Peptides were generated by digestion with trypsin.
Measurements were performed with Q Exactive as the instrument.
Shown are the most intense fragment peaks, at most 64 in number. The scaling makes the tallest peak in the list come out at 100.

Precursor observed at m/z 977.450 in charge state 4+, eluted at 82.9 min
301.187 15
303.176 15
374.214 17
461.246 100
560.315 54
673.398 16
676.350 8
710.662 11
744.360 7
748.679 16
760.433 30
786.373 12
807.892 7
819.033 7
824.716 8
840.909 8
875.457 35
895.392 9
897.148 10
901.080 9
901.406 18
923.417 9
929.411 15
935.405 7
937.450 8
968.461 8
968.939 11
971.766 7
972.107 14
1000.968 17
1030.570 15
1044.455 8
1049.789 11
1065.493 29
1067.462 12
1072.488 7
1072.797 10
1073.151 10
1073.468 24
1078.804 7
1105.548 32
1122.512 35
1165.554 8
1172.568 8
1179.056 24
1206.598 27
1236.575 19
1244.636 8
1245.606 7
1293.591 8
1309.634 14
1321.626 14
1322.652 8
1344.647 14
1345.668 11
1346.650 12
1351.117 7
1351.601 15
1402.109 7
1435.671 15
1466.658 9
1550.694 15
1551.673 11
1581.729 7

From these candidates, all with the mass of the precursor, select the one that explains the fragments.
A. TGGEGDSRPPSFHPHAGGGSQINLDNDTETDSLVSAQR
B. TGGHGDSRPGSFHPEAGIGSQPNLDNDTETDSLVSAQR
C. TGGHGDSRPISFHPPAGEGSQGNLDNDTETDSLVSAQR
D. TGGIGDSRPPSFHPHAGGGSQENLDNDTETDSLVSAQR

Answer: D, TGGIGDSRPPSFHPHAGGGSQENLDNDTETDSLVSAQR. Looking at matched b and y ions, we get 26 for A, 25 for B, 26 for C and 30 for D.

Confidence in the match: 99%
Labelled peaks:
y2: 303.176
y3: 374.214
y4: 461.246
y5: 560.315
y6: 673.398
b22 3+: 710.662
b8: 744.360
b23 3+: 748.679
y7: 760.433
b24 3+: 786.373
b16 2+: 807.892
b25 3+: 824.716
y8: 875.457
b27 3+: 901.080
b27 3+ isotope: 901.406
b21 2+: 1000.968
b31 3+: 1049.789
b22 2+: 1065.493
b32 3+: 1078.804
y10: 1105.548
b23 2+: 1122.512
b12: 1172.568
b24 2+: 1179.056
y11: 1206.598
b25 2+: 1236.575
b26 2+: 1293.591
b13: 1309.634
y12: 1321.626
b27 2+: 1351.117
y13: 1435.671
y14: 1550.694